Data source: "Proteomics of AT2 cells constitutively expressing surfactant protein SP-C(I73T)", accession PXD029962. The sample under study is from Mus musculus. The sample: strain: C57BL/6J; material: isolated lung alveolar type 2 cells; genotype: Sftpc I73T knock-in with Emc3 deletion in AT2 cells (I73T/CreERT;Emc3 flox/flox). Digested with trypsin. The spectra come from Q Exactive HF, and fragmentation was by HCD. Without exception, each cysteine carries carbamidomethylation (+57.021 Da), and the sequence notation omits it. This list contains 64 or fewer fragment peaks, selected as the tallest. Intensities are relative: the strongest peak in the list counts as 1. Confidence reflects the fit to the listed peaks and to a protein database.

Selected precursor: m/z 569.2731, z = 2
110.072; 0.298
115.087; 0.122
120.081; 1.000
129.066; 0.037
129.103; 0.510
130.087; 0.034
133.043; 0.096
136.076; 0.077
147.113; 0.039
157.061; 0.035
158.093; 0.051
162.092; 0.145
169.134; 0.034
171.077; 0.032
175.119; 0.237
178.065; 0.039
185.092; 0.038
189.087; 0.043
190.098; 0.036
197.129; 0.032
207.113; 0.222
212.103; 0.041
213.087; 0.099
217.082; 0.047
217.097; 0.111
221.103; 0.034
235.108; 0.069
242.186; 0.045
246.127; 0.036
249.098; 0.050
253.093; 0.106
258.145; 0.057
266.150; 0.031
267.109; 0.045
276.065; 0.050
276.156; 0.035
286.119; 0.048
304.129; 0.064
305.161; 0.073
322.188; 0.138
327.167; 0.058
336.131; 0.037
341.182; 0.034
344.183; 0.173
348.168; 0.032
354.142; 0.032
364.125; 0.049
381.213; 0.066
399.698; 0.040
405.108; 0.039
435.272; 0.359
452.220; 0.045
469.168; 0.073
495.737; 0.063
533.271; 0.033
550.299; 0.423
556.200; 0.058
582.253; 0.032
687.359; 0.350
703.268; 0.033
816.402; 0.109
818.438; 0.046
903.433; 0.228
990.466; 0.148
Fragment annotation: 175.119 is y1; 322.188 is y2; 435.272 is y3; 550.299 is y4; 687.359 is y5; 344.183 is y5²⁺; 816.402 is y6; 903.433 is y7; 452.220 is y7²⁺; 990.466 is y8; 495.737 is y8²⁺; 235.108 is b2; 703.268 is b6; 158.093 is y1-NH3; 305.161 is y2-NH3; 533.271 is y4-NH3; 399.698 is y6-H2O²⁺; 217.097 is b2-H2O; 304.129 is b3-H2O; 207.113 is a2; 189.087 is internal SE-CO; 217.082 is internal SE; 249.098 is internal EH-H2O; 253.093 is internal HD; 267.109 is internal EH; 336.131 is internal SEH-H2O; 354.142 is internal SEH; 469.168 is internal SEHD; 110.072 is Imm-H; 120.081 is Imm-F
Possible sequences:
- FSSEHDIFR, probability 99%
Modifications: none; Molecular formula: C51H72N14O16; Matched intensity: 68%; Cleavages seen: 8 of 8; Measured neutral mass: 1136.532 Da; Termini: one end was not made by the enzyme; Stretches of unproven order: none